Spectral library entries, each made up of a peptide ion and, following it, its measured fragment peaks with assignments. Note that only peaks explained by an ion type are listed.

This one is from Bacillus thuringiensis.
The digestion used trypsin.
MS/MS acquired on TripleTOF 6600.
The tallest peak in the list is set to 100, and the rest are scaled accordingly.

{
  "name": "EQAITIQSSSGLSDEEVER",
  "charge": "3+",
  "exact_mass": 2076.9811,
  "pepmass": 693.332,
  "mz_values": [175.118, 311.138, 329.149, 525.265, 543.270, 661.317, 776.346, 863.374, 976.462, 1120.527, 1294.554],
  "intensity_values": [33, 42, 28, 48, 48, 59, 100, 89, 78, 41, 37],
  "label": ["y1", "b3-H2O", "b3", "b5-H2O", "b5", "y5", "y6", "y7", "y8", "y10", "y12"]
}
Probability correct: 0.99

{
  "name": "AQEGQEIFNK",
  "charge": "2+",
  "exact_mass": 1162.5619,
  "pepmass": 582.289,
  "mz_values": [120.080, 129.103, 147.113, 172.108, 183.076, 200.103, 244.133, 261.155, 329.146, 408.222, 521.304, 643.266, 650.353, 778.413, 835.428, 946.462, 964.473, 1074.521, 1075.503, 1092.527],
  "intensity_values": [5, 12, 10, 5, 22, 48, 4, 10, 8, 20, 18, 4, 16, 5, 52, 20, 100, 5, 14, 5],
  "label": ["Imm-F", "y1-H2O", "y1", "a2", "b2-NH3", "b2", "y2-NH3", "y2", "b3", "y3", "y4", "b6", "y5", "y6", "y7", "y8-H2O", "y8", "y9-H2O", "y9-NH3", "y9"]
}
Probability correct: 0.99